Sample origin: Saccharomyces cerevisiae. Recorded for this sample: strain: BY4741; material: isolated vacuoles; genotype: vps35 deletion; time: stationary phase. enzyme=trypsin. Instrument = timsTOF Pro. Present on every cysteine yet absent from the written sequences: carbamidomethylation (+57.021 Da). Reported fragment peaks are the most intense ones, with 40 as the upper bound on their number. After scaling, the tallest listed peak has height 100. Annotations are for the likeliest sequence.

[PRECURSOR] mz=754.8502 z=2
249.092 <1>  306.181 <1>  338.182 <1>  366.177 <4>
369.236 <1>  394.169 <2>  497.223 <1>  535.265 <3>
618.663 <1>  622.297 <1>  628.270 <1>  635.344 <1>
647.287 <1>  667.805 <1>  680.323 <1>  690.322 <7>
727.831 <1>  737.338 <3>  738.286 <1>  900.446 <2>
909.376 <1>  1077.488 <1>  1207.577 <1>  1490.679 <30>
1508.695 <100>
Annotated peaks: 338.182 a3, 366.177 b3, 535.265 y5, 690.322 y12++, 900.446 y8, 1508.695 prec
Peptide call: EHVENEHVTESAK [very likely, 90%]
PTMs: none
Formula: C62H97N19O25
Monoisotopic mass: 1507.6903 Da
Mass error: -2.9 ppm
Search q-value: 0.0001
Source protein: Cell wall assembly regulator SMI1 (SMI1, P32566)
Species: Saccharomyces cerevisiae
Order not shown by the fragments: H2-V3, E4-N5, E6-V8, T9-K13